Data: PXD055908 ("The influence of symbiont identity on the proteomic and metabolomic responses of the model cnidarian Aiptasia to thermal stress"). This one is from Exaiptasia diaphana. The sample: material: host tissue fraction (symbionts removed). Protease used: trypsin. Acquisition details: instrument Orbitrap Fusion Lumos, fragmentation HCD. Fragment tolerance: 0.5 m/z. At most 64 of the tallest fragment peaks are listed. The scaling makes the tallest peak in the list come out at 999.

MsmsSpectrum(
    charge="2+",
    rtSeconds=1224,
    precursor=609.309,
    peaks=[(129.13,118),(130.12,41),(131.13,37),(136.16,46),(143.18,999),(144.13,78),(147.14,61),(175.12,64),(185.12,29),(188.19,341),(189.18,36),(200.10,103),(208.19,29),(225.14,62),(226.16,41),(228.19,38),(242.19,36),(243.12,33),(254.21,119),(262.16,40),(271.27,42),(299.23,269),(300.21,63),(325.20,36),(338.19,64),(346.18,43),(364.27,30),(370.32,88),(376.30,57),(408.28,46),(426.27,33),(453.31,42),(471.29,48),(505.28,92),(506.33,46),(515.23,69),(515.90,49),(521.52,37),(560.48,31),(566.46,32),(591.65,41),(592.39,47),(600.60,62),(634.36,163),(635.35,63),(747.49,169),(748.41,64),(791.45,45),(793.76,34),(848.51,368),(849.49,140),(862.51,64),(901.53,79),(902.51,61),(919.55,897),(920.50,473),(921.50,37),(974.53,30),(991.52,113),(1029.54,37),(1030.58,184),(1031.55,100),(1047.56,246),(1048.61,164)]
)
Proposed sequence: [Carbamidomethyl]-LQATLEENSR
Assignment confidence: highly likely
Matched intensity: 68%
Bonds covered: 9 of 9
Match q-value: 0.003
Order not fixed by the main ion series: none
Explained peaks: a1 143.18; y1 175.12; y2 262.16; a2 271.27; b2 299.23; b3 370.32; y3 376.30; b4-H2O 453.31; b4 471.29; y4 505.28; b5-H2O 566.46; y5 634.36; y5 13C 635.35; y6 747.49; y6 13C 748.41; y7 848.51; y7 13C 849.49; y8-H2O 901.53; y8 919.55; y8 13C 920.50; y9-H2O 1029.54; y9-NH3 1030.58; y9-NH3 13C 1031.55; y9 1047.56; y9 13C 1048.61